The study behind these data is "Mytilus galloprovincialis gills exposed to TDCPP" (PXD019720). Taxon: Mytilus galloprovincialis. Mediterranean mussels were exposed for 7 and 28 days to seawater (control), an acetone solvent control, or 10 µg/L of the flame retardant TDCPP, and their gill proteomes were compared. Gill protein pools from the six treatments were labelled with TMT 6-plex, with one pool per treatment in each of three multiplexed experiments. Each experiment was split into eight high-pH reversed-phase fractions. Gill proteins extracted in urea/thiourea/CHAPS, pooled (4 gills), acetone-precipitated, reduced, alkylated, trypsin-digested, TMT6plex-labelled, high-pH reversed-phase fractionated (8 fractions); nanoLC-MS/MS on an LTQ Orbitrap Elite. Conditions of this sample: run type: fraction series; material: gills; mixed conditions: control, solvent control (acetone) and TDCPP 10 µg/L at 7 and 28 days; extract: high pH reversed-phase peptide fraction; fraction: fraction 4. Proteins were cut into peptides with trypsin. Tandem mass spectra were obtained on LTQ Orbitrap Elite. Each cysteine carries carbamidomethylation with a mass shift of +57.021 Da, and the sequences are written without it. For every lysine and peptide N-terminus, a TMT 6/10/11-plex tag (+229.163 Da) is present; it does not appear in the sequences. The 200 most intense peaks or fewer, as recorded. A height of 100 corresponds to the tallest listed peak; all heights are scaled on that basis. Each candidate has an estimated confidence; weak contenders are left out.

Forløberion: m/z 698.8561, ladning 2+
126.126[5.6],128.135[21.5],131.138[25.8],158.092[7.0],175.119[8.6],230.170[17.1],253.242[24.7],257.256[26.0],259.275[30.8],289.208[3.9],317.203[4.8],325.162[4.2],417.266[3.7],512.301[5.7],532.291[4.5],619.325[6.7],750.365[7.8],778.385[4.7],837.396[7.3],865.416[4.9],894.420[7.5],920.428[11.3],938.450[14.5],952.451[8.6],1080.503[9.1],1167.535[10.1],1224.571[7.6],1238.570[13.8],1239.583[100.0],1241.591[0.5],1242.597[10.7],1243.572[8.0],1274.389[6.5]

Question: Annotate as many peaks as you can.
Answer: y1 at 175.119, y7 at 778.385, y8 at 865.416, y9 at 952.451, y10 at 1080.503, b1 at 317.203, b3 at 532.291, b4 at 619.325, b5 at 750.365, b6 at 837.396, b7 at 938.450, y1-NH3 at 158.092, b7-H2O at 920.428, a1 at 289.208, a2 at 417.266, cleaved tag at 230.170, tag reporter at 126.126, tag reporter at 128.135, tag reporter at 131.138

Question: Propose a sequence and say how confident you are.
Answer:
1) SQSSMSTVQGR (0.99)